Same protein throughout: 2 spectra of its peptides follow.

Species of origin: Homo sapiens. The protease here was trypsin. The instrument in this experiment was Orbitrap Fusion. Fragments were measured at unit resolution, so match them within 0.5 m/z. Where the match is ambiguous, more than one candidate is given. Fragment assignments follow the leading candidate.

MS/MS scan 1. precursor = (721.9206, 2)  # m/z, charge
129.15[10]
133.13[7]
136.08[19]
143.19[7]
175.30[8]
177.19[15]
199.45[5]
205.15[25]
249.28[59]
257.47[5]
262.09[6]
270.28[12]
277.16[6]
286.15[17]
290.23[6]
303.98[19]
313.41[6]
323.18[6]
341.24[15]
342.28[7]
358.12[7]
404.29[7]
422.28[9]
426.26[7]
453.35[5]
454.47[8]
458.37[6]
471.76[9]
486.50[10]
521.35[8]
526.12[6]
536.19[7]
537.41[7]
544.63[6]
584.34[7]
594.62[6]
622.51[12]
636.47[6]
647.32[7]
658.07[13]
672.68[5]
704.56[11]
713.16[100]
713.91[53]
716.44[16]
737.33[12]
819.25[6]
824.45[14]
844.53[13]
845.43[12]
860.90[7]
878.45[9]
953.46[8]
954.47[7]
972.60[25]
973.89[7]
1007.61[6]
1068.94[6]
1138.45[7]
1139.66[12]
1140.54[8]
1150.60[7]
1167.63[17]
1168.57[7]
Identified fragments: precursor-H2O^2 at 713.16, y8 at 972.60, y6 at 716.44, b4-NH3 at 341.24, y7 at 844.53, y12^2 at 658.07, y10-NH3 at 1139.66, b3-NH3 at 270.28, y11^2 at 622.51, y10-NH3 iso1 at 1140.54, y1 at 175.30, b4 at 358.12, y4 at 458.37, b5-H2O at 453.35
Candidates:
1) QASAIKKEELVAR (confidence 99%)

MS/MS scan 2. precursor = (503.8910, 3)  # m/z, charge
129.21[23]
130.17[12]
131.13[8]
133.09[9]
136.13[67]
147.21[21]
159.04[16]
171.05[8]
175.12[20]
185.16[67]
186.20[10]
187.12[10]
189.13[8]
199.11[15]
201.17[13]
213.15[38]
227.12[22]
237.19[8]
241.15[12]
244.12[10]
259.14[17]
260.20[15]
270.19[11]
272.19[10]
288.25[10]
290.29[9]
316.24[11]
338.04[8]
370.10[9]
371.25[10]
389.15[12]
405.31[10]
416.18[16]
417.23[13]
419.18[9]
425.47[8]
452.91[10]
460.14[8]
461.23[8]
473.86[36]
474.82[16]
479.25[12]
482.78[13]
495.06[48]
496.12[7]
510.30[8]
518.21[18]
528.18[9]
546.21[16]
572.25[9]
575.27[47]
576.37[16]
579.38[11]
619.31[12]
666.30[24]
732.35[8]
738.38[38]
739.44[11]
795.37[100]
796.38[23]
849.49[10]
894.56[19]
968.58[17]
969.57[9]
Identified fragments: Y immonium at 136.13, y5 at 575.27, y6 at 738.38, y8-H2O^2 at 473.86, y1 at 147.21, y4 or a5 at 518.21, y5 iso1 at 576.37, b5 at 546.21, b2 at 159.04, y8^2 at 482.78, y3 or a4 at 389.15, y6 iso1 at 739.44, y3-H2O at 371.25, y5^2 or b3 at 288.25, b5-H2O at 528.18, y7-H2O^2 at 425.47
Candidates:
1) ASEEEPEYGEEIK (confidence 99%)

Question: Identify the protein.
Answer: Secretogranin-1 (CHGB, P05060).

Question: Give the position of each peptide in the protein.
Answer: QASAIKKEELVAR (204-216), ASEEEPEYGEEIK (334-346).

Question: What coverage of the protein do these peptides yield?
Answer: Of 677 residues, they cover 26 (4%).